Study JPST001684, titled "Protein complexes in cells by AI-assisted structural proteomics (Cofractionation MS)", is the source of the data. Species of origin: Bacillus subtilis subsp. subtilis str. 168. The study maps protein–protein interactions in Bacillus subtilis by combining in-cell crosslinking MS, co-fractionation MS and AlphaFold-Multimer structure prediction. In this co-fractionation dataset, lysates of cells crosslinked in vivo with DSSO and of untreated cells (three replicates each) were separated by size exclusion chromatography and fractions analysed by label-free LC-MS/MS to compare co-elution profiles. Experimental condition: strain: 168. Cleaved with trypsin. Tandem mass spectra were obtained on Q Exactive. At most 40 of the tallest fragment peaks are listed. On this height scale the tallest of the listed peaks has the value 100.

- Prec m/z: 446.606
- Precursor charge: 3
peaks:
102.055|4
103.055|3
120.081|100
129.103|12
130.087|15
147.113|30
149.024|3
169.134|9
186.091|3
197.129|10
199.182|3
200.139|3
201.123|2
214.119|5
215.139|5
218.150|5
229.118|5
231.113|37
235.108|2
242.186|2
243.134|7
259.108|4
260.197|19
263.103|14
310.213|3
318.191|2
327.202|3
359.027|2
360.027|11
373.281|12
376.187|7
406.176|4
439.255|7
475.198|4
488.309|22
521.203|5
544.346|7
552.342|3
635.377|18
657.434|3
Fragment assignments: 147.11 = y1; 218.15 = y2; 544.35 = y5; 657.43 = y6; 243.13 = b2; 439.26 = b4; 552.34 = b5; 129.10 = y1-H2O; 130.09 = y1-NH3; 200.14 = y2-H2O; 201.12 = y2-NH3; 215.14 = a2; 102.06 = imm(E)
Best hit: IEPVIEIVNIAK
Estimated probability: 99%
PTMs: none; Elemental formula: C62H108N14O18; Monoisotopic mass: 1336.7966 Da; Share of listed intensity explained: 25%; Taxon: Bacillus subtilis; Neutral mass: 1336.796 Da